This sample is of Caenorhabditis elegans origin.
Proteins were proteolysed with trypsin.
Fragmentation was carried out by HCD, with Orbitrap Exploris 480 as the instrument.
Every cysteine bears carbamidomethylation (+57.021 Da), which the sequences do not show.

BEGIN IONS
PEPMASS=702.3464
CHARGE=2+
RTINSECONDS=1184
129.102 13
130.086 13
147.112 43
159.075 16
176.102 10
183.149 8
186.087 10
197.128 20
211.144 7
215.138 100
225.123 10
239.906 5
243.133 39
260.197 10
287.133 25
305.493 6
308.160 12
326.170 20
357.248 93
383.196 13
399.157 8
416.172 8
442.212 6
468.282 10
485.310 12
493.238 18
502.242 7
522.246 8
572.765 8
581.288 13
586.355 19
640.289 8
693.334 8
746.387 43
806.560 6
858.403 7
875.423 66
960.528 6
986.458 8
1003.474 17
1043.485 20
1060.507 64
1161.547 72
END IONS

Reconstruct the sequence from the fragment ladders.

Precursor: m/z 702.3464; charge: 2+; neutral mass: 1402.678 Da.

y ladder as read from the C-terminus, with water plus a proton (19.018) as the base:
y1 147.112: +128.094 = K
y2 260.197: +113.085 = L/I
y3 357.248: +97.051 = P
y4 485.310: +128.062 = Q
y5 586.355: +101.045 = T
y6 746.387: +160.032 = C(+57.02)
y7 875.423: +129.036 = E
y8 1003.474: +128.051 = Q
y9 1060.507: +57.033 = G
y10 1161.547: +101.040 = T
From the end of the y ladder to the whole peptide (MH+): 242.14 = a gap that may be E + L/I, or K + N (this step gives no order)

So far the sequence reads [242.14 Da]TGQECTQPLK, with masses in place of the unread parts. L = Leu or Ile.

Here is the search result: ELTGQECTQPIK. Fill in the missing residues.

Gap 242.14 -> EL (242.127)
Whole peptide: calculated 1402.676 Da, measured 1402.678.

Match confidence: confident
Interpreted peaks:
* 215.138 = a2
* 357.248 = y3
* 1161.547 = y10
* 875.423 = y7
* 1060.507 = y9
* 147.112 = y1
* 746.387 = y6
* 243.133 = b2
* 287.133 = TGQ internal
* 1043.485 = y9-NH3
* 326.170 = b3-H2O
* 586.355 = y5
* 493.238 = y8-H2O^2+
* 1003.474 = y8
* 159.075 = TG internal
* 130.086 = y1-NH3
* 581.288 = y10^2+
* 383.196 = b4-H2O
* 129.102 = y1-H2O
* 485.310 = y4
* 186.087 = GQ internal
* 468.282 = y4-NH3
* 225.123 = b2-H2O
* 260.197 = y2
* 986.458 = y8-NH3
* 640.289 = b6-H2O
* 572.765 = y10-NH3^2+
* 522.246 = y9-NH3^2+
* 693.334 = precursor-H2O^2+
* 183.149 = PI-CO internal
* 502.242 = y8^2+
* 858.403 = y7-NH3
* 211.144 = PI internal